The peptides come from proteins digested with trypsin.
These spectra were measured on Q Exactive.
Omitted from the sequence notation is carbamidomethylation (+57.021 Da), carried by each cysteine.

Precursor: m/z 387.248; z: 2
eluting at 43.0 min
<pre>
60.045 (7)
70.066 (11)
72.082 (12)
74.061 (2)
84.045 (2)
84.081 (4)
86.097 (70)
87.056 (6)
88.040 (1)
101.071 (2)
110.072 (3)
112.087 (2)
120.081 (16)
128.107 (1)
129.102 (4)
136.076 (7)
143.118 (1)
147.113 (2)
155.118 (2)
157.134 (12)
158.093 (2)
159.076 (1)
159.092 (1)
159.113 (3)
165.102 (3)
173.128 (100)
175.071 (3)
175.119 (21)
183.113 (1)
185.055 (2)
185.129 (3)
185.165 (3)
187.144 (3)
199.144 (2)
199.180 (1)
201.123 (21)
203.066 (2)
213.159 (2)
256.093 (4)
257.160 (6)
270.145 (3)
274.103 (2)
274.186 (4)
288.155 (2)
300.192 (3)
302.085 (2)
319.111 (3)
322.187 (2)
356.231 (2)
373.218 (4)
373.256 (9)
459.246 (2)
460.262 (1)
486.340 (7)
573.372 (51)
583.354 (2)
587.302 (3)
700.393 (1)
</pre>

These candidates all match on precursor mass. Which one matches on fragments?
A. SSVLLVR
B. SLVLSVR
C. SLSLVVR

Option C. Count the b and y ions that match: 3 for A, 5 for B and 7 for C.

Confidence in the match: confident
Ions assigned: 175.12: y1, 274.19: y2, 373.26: y3, 486.34: y4, 573.37: y5, 201.12: b2, 288.16: b3, 158.09: y1-NH3, 257.16: y2-NH3, 356.23: y3-NH3, 183.11: b2-H2O, 270.15: b3-H2O, 60.05: a1, 173.13: a2, 185.17: int(LV-CO), 199.14: int(VV), 213.16: int(LV), 300.19: int(SLV), 72.08: imm(V), 86.10: imm(L/I), 112.09: imm(R-NH3)